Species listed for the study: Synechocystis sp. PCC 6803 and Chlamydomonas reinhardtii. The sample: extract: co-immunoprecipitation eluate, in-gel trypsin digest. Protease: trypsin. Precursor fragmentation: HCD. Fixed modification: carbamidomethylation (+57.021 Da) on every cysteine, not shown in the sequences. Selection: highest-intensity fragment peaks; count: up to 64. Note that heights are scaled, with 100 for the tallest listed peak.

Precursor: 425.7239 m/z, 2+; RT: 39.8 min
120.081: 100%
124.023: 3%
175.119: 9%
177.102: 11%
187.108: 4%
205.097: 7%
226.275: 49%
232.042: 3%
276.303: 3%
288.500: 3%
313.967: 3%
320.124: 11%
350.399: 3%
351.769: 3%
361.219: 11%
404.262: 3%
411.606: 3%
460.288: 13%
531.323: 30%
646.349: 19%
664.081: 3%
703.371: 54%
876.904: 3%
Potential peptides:
1. FGDAVSVR | 0.99
Explained intensity: 77%; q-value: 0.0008; Organism: Chlamydomonas reinhardtii
Annotated peaks: 120.081 imm(F), 703.371 y7, 531.323 y5, 646.349 y6, 460.288 y4, 361.219 y3, 177.102 a2, 320.124 b3, 175.119 y1, 205.097 b2, 187.108 int VS